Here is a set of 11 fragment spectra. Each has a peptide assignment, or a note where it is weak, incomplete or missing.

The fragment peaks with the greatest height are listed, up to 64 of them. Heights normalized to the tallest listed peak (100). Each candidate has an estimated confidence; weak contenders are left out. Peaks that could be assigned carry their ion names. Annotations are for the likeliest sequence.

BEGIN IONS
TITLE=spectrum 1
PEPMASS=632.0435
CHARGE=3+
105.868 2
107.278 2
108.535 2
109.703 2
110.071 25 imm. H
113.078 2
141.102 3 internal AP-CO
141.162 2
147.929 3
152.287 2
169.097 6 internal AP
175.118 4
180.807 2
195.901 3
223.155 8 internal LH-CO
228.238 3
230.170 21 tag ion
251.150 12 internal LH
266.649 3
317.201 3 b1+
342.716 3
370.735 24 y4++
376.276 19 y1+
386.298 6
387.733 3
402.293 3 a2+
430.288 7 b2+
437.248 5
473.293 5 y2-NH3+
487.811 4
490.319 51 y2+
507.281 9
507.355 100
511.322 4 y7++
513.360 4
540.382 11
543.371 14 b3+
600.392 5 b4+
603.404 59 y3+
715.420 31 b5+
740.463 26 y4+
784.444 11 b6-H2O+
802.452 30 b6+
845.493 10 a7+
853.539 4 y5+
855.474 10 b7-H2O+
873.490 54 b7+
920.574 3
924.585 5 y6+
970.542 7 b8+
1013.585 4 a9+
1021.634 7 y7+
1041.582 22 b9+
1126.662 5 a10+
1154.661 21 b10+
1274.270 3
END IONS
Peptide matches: {"(+229.16)-SLLGDSAPALHLNK(+229.16)": "99%"}
Mods: a TMT 6/10/11-plex tag on the N-terminus and a TMT 6/10/11-plex tag on K14
Backbone bonds with an ion: 13 of 13
Organism: Canis lupus
Precursor neutral mass: 1893.109 Da

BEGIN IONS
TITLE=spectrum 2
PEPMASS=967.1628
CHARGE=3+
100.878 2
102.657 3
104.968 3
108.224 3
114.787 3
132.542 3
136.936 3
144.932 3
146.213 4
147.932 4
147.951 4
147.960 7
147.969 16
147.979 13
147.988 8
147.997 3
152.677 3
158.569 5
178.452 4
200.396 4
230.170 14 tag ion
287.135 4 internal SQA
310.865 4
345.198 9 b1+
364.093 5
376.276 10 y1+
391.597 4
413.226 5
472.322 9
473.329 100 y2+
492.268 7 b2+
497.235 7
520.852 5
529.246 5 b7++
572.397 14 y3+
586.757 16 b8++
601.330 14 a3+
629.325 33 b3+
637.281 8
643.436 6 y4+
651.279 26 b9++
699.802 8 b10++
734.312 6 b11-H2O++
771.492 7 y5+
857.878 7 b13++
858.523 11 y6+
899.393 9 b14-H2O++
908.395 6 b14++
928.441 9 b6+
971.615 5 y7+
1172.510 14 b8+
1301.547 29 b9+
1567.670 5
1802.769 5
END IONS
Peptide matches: {"(+229.16)-DFHPSDEDEPSTQTILSQAVPK(+229.16)": "99%"}
Mods: a TMT 6/10/11-plex tag on the N-terminus and a TMT 6/10/11-plex tag on K22
Backbone bonds with an ion: 17 of 21
Organism: Canis lupus
Precursor neutral mass: 2898.467 Da

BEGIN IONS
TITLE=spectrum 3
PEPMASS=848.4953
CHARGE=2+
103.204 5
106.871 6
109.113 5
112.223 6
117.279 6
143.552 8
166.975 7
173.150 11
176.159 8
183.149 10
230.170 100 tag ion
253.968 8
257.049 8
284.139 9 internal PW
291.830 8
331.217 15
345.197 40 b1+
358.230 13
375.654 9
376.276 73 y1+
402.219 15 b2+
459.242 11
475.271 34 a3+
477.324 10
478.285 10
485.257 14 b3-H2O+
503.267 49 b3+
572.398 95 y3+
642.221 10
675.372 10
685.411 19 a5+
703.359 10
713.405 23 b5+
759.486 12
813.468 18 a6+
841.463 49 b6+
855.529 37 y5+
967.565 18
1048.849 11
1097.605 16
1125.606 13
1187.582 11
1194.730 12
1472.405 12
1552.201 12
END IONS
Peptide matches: {"(+229.16)-DGTPIQPWPVK(+229.16)": "99%"}
Mods: a TMT 6/10/11-plex tag on the N-terminus and a TMT 6/10/11-plex tag on K11
Backbone bonds with an ion: 7 of 10
Organism: Canis lupus
Precursor neutral mass: 1694.976 Da

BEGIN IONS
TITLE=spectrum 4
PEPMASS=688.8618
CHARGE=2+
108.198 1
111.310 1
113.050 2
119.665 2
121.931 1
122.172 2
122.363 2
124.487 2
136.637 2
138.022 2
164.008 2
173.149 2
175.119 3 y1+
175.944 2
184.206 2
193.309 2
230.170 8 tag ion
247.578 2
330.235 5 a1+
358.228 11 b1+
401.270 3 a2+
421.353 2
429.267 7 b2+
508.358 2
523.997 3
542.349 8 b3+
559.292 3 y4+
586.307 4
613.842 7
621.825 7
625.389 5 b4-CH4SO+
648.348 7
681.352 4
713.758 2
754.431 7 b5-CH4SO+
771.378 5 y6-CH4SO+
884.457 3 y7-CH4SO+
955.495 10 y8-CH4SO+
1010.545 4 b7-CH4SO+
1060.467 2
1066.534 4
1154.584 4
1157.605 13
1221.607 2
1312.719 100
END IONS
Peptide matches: {"(+229.16)-QALM(+15.99)EQQQR": "90%"}
Mods: a TMT 6/10/11-plex tag on the N-terminus and oxidation on M4
Backbone bonds with an ion: 5 of 8
Organism: Canis lupus
Precursor neutral mass: 1375.709 Da

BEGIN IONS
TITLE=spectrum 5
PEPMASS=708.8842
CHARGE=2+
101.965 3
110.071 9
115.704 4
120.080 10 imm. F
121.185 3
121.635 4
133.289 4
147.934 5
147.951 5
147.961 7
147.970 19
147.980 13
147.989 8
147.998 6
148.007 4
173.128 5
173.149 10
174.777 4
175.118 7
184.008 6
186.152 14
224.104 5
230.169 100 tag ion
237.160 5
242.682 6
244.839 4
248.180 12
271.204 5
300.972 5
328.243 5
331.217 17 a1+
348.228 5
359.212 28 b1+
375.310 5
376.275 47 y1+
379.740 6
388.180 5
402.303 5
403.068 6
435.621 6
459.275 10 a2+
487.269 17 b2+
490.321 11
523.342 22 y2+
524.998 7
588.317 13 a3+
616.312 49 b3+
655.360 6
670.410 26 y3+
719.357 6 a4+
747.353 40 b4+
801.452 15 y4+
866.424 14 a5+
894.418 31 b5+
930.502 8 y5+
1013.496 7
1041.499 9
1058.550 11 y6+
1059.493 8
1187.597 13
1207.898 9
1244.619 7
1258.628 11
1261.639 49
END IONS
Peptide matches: {"(+229.16)-EQEMFFK(+229.16)": "99%"}
Mods: a TMT 6/10/11-plex tag on the N-terminus and a TMT 6/10/11-plex tag on K7
Backbone bonds with an ion: 6 of 6
Organism: Canis lupus
Precursor neutral mass: 1415.754 Da

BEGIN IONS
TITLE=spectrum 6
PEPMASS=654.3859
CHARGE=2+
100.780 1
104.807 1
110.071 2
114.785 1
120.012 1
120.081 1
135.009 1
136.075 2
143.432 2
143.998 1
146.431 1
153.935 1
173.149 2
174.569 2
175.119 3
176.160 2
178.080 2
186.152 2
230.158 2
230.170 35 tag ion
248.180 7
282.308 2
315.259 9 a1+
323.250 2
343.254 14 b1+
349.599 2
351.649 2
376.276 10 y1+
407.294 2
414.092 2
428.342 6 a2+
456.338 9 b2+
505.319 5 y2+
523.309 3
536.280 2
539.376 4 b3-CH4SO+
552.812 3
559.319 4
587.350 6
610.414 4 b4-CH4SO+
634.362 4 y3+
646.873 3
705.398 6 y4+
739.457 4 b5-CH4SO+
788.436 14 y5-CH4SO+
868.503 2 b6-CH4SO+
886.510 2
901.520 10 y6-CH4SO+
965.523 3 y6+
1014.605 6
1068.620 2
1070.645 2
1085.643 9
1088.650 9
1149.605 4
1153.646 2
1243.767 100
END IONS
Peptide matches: {"(+229.16)-LIM(+15.99)AEEK(+229.16)": "80%", "(+229.16)-LLM(+15.99)AEEK(+229.16)": "20%"}
Precursor neutral mass: 1306.757 Da

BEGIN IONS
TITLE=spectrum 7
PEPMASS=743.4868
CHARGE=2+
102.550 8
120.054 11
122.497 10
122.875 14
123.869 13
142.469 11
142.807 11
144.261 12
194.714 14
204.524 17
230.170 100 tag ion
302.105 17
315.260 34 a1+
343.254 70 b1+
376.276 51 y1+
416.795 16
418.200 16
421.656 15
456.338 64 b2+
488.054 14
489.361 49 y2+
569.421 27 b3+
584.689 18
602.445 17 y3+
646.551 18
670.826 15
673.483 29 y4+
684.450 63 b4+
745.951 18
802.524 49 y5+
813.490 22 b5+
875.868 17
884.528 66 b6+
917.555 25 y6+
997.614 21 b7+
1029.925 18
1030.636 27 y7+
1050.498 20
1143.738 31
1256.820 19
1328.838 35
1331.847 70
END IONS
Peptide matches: {"(+229.16)-LLIDEAILK(+229.16)": "99%"}
Mods: a TMT 6/10/11-plex tag on the N-terminus and a TMT 6/10/11-plex tag on K9
Backbone bonds with an ion: 8 of 8
Organism: Canis lupus
Precursor neutral mass: 1484.959 Da

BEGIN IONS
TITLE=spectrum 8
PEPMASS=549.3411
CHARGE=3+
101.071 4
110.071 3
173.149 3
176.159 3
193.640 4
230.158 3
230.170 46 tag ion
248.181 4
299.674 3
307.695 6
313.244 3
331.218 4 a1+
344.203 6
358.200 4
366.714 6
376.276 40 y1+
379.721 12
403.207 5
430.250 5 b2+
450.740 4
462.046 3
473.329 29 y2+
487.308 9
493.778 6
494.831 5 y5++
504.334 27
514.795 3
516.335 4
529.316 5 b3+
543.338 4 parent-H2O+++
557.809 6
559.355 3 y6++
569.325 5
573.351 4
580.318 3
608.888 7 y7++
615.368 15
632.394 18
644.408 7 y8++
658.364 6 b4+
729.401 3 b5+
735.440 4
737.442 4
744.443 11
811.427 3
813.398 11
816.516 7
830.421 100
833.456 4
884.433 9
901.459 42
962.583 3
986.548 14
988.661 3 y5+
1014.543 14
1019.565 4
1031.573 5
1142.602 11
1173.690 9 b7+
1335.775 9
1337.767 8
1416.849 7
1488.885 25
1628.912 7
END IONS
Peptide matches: {"(+229.16)-EAVEASK(+229.16)PK(+229.16)": "99%"}
Mods: a TMT 6/10/11-plex tag on the N-terminus, a TMT 6/10/11-plex tag on K7 and a TMT 6/10/11-plex tag on K9
Backbone bonds with an ion: 7 of 8
Precursor neutral mass: 1645.001 Da

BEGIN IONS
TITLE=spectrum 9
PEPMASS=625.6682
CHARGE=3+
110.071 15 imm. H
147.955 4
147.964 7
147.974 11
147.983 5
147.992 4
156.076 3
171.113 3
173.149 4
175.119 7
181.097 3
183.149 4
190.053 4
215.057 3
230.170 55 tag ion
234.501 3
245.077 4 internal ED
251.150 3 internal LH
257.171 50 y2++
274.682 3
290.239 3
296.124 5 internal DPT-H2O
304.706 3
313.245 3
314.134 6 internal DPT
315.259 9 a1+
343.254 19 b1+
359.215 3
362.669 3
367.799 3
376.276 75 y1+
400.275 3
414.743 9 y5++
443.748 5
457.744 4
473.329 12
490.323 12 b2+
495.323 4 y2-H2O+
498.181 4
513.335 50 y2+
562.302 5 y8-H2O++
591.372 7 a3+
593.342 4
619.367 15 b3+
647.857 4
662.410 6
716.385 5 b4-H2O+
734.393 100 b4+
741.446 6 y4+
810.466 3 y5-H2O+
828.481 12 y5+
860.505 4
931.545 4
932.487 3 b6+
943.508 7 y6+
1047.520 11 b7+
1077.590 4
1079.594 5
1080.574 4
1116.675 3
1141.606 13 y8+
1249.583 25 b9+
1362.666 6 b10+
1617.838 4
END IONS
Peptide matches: {"(+229.16)-IFEDPTDSDLHK(+229.16)": "99%"}
Mods: a TMT 6/10/11-plex tag on the N-terminus and a TMT 6/10/11-plex tag on K12
Backbone bonds with an ion: 10 of 11
Precursor neutral mass: 1873.983 Da

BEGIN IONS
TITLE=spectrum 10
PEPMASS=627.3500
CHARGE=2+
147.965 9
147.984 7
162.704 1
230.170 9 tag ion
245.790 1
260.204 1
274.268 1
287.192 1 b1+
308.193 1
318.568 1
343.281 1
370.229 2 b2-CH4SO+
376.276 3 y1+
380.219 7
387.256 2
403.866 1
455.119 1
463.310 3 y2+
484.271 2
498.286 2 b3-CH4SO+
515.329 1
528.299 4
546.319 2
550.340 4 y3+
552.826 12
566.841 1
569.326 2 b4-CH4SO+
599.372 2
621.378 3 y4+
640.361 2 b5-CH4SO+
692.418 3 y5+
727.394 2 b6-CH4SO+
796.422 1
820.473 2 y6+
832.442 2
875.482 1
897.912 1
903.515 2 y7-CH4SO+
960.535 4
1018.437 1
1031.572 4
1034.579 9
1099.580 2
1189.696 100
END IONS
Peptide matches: {"(+229.16)-GM(+15.99)QAASSK(+229.16)": "90%"}
Mods: a TMT 6/10/11-plex tag on the N-terminus, oxidation on M2 and a TMT 6/10/11-plex tag on K8
Backbone bonds with an ion: 7 of 7
Organism: Canis lupus
Precursor neutral mass: 1252.685 Da

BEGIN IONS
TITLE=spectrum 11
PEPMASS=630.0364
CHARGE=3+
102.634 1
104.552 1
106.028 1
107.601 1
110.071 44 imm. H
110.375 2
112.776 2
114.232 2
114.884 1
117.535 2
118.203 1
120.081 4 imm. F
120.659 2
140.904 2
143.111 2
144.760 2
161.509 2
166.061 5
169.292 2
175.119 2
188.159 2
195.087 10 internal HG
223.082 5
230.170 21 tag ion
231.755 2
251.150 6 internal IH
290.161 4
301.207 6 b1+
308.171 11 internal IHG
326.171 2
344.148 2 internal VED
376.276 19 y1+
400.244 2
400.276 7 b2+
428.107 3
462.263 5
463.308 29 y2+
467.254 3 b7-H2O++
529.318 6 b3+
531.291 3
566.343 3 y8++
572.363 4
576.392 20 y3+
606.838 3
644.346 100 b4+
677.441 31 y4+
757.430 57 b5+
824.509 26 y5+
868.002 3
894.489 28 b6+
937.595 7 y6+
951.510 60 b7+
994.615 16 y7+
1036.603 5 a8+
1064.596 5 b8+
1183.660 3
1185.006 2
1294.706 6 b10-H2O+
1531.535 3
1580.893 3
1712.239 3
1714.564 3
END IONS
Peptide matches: {"(+229.16)-AVEDIHGLFTLSK(+229.16)": "99%"}
Mods: a TMT 6/10/11-plex tag on the N-terminus and a TMT 6/10/11-plex tag on K13
Backbone bonds with an ion: 12 of 12
Organism: Canis lupus
Precursor neutral mass: 1887.087 Da

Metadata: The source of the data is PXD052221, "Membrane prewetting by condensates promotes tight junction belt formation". Source species: Canis lupus familiaris. Proteolysis was carried out with trypsin. The mass spectrometer used for acquisition was Orbitrap Fusion Lumos.